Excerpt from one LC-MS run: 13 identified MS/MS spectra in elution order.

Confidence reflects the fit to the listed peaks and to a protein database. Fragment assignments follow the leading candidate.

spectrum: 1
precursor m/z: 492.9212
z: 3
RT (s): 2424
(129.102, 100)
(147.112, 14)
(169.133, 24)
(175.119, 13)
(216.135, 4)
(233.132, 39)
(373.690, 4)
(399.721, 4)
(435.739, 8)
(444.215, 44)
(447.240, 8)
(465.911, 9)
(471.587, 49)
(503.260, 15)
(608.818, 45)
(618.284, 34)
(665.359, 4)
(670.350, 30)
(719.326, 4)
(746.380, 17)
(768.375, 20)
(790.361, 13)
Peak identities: 175.119 y1, 233.132 a2, 373.690 y6^2, 471.587 prec-CH4SO^3, 503.260 y4, 608.818 y10^2, 618.284 y5, 665.359 y11^2, 746.380 y6
Proposed sequence: M[Oxidation]INDIKKDAQER - 0.99

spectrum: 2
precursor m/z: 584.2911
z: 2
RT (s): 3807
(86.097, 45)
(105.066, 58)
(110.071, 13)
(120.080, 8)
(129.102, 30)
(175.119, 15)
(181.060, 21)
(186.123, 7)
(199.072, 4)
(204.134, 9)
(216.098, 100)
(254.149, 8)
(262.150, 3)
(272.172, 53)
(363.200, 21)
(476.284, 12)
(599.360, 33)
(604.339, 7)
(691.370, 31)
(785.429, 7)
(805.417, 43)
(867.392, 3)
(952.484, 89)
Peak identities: 86.097 imm. L/I, 120.080 imm. F, 175.119 y1, 199.072 b2-NH3, 216.098 b2, 262.150 y2, 363.200 y3, 476.284 y4, 604.339 y5, 691.370 y6, 805.417 y7, 952.484 y8
Proposed sequence: SQFNSQITSR - 0.99

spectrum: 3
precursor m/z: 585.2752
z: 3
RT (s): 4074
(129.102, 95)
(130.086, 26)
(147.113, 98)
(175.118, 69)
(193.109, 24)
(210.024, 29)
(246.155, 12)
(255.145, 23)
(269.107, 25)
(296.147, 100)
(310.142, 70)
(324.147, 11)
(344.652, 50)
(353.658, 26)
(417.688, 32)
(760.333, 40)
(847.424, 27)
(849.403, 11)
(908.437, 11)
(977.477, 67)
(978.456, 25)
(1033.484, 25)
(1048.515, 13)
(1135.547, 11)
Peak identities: 175.118 y1, 269.107 b2, 310.142 b6^2, 344.652 b7-H2O^2, 353.658 b7^2, 417.688 b9^2, 849.403 y7, 977.477 y9, 1048.515 y10, 1135.547 y11
Proposed sequence: HMVGGHSAGASDEMVLR - 0.90

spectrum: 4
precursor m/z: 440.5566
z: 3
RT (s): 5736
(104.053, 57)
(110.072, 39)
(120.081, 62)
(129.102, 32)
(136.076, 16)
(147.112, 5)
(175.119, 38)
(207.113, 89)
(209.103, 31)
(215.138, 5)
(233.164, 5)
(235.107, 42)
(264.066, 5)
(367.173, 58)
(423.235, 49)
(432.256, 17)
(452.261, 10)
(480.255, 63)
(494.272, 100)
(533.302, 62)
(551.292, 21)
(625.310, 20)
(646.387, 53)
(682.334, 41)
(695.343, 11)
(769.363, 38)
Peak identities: 104.053 imm. M, 110.072 imm. H, 120.081 imm. F, 175.119 y1, 209.103 b2, 367.173 b4, 423.235 y3, 452.261 a5, 480.255 b5, 494.272 y4, 551.292 b6, 625.310 y5, 682.334 y6, 695.343 b8, 769.363 y7
Proposed sequence: HASAIASGMAFTR - 0.99

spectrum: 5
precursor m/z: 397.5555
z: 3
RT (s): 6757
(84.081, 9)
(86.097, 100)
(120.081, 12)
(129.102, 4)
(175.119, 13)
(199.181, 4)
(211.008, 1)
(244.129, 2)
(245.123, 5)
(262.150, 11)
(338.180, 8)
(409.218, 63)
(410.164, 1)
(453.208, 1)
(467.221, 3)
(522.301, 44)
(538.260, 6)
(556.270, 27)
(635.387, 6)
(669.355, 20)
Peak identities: 84.081 imm. K-NH3, 86.097 imm. L/I, 120.081 imm. F, 175.119 y1, 244.129 b2, 245.123 y2-NH3, 262.150 y2, 409.218 y3, 467.221 b5-H2O, 522.301 y4, 538.260 b6-H2O, 556.270 b6, 635.387 y5, 669.355 b7
Proposed sequence: KDGPSALIFSR - 0.99

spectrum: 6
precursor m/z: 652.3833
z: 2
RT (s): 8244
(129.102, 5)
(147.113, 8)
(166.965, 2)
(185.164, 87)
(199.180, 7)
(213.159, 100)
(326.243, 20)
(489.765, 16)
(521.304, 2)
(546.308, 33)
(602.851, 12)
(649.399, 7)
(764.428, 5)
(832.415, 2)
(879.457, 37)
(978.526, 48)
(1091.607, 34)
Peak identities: 129.102 y1-H2O, 147.113 y1, 185.164 a2, 213.159 b2, 326.243 b3, 489.765 y8^2, 521.304 y4, 546.308 y9^2, 602.851 y10^2, 649.399 y5, 764.428 y6, 879.457 y7, 978.526 y8, 1091.607 y9
Proposed sequence: VLIVDDKFNLK - 0.99

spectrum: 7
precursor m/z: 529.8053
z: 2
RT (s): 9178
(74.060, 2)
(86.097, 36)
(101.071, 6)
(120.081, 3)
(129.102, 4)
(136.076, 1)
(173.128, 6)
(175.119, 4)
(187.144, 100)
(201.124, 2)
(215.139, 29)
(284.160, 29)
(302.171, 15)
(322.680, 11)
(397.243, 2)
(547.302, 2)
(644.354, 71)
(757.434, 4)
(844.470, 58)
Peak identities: 74.060 a1, 86.097 imm. L/I, 173.128 internal-IS-CO, 175.119 y1, 187.144 a2, 201.124 internal-IS, 215.139 b2, 284.160 b3-H2O, 302.171 b3, 322.680 y6^2, 397.243 b4-H2O, 547.302 y5, 644.354 y6, 757.434 y7, 844.470 y8
Proposed sequence: TISLPGAMLR - 0.99

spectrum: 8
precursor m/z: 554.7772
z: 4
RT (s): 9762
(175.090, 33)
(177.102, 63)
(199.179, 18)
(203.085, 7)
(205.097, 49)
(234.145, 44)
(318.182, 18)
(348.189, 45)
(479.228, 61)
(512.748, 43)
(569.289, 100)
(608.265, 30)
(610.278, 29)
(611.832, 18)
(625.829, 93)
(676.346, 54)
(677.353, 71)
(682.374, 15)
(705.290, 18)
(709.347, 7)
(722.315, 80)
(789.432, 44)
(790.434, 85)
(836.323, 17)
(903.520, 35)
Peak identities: 175.090 a2, 203.085 b2, 234.145 y2, 348.189 y3, 479.228 y4, 512.748 b9^2, 569.289 b10^2, 608.265 y5, 625.829 b11^2, 682.374 b12^2, 705.290 y6-NH3, 722.315 y6, 836.323 y7-NH3
Proposed sequence: AMQEEGKHLLIIMNEMNSK - 0.99

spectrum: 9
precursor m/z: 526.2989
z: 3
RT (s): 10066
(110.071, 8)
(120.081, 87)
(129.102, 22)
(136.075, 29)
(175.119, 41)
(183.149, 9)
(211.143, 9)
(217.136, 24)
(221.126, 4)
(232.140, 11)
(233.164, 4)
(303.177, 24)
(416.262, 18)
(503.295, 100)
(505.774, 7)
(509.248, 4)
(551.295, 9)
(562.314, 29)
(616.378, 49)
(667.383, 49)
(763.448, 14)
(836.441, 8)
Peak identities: 120.081 imm. F, 175.119 y1, 232.140 y2, 303.177 y3, 416.262 y4, 503.295 y5, 616.378 y6, 763.448 y7
Proposed sequence: GNKGAALTTFISLAGR - 0.90

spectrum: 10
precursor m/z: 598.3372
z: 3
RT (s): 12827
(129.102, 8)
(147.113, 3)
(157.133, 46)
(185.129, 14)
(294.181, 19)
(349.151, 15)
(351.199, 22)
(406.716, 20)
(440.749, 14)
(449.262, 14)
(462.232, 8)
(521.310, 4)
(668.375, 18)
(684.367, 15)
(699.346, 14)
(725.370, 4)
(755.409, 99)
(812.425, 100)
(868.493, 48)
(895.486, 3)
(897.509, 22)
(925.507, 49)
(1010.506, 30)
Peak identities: 129.102 y1-H2O, 147.113 y1, 294.181 y2, 349.151 internal-SFN, 406.716 b7^2, 462.232 internal-LSFN, 521.310 y4, 668.375 y5, 684.367 b6, 755.409 y6, 812.425 b7, 868.493 y7, 897.509 a8, 925.507 b8
Proposed sequence: LGIRDEQLLSFNLFK - 0.99

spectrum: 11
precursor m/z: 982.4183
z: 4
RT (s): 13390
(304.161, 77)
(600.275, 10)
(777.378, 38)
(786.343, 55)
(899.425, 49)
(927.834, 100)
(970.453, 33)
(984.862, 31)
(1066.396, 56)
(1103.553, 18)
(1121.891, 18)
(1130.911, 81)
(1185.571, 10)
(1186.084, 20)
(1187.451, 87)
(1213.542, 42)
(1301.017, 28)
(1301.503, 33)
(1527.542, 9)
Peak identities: 304.161 y2, 600.275 b5, 777.378 b14^2, 786.343 b7, 899.425 b8, 927.834 y16^2, 970.453 b9, 984.862 y17^2, 1066.396 y18^2, 1121.891 y19-H2O^2, 1130.911 y19^2, 1187.451 y20^2, 1213.542 b11, 1301.017 y22^2, 1527.542 y13
Proposed sequence: AHDYIADLADQLNLIEYNPDDGGHYYDDDEGDER - 0.90

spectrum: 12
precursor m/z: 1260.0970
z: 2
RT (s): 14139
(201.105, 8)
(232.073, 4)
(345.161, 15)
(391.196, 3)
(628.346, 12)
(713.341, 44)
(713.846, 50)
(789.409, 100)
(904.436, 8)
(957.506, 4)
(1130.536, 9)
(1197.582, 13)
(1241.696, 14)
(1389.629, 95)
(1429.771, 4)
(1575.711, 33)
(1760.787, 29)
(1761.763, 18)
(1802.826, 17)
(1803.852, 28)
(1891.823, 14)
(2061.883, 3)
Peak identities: 232.073 b2, 345.161 b3, 391.196 y3, 628.346 b6, 789.409 y7, 904.436 y8, 1130.536 b10, 1389.629 y12, 1575.711 y13, 1760.787 y15, 1891.823 y16
Proposed sequence: AC[Carbamidomethyl]LLGLMGQWPDC[Carbamidomethyl]IDPSTIESR - 0.90

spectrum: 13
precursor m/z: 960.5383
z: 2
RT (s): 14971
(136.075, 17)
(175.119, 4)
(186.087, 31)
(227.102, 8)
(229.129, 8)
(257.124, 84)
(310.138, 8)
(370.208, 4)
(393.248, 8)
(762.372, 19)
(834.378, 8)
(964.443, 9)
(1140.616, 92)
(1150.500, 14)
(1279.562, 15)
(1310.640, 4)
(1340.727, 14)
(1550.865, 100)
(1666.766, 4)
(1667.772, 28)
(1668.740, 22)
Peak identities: 175.119 y1, 186.087 b2, 229.129 a3, 257.124 b3, 370.208 b4, 1140.616 y10, 1340.727 y12, 1550.865 y14
Proposed sequence: NAALPLSLPGQWVGEVLR - 0.90

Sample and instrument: Organism of origin: Pseudomonas putida KT2440. Conditions of this sample: strain: PaW85 (KT2440 isogenic); material: whole cells; genotype: rluA deletion; medium: M9 glucose + casamino acids; time: mid-log phase. Enzyme used for proteolysis: trypsin. Data acquired on LTQ Orbitrap XL.